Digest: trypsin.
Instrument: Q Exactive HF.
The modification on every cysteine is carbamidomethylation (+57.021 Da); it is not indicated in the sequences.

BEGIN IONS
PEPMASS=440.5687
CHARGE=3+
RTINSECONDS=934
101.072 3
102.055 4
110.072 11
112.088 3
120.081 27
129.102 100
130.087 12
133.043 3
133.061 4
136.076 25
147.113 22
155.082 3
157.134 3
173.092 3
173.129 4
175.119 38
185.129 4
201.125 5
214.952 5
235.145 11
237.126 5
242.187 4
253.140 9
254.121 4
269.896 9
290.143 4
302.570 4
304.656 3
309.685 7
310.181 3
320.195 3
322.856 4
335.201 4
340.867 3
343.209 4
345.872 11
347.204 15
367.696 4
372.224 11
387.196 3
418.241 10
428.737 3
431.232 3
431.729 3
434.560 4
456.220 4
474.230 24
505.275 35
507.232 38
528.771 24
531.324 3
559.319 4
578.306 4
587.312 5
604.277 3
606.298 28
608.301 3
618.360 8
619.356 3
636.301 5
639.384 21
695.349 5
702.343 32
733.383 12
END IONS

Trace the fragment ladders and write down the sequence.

The precursor sits at m/z 440.5687 with charge 3+, so the neutral mass is 1318.684 Da.

We read the y series from the C-terminus, starting from water plus a proton (19.018):
y1 175.119: +156.101 = R
y2 290.143: +115.024 = D
y3 418.241: +128.098 = K
y4 505.275: +87.034 = S
y5 618.360: +113.085 = L/I
y6 733.383: +115.023 = D
Gap from the last y ion to MH+: 586.31 = an unassigned stretch

The b series goes from the N-terminus, and its starting value is a proton (1.007):
b? 387.196: +386.189 = an unassigned stretch
b? 474.230: +87.034 = S
b? 587.312: +113.082 = L/I
b? 702.343: +115.031 = D

What the steps support is [386.189]SLDLSKDR; they leave the rest open. Each L may be isoleucine.

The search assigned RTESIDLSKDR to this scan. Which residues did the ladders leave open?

- RTE: calculated 386.191, observed 386.189
Total: 1318.684 Da calculated, 1318.684 Da from the precursor.

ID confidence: very high
Ion assignments:
- 175.119: y1
- 505.275: y4
- 702.343: b6
- 474.230: b4
- 733.383: y6
- 418.241: y3
- 253.140: y4++
- 618.360: y5
- 309.685: y5++
- 587.312: b5
- 290.143: y2
- 456.220: b4-H2O
- 559.319: a5
- 102.055: imm E
- 434.560: precursor-H2O+++
- 112.088: imm R-NH3
- 387.196: b3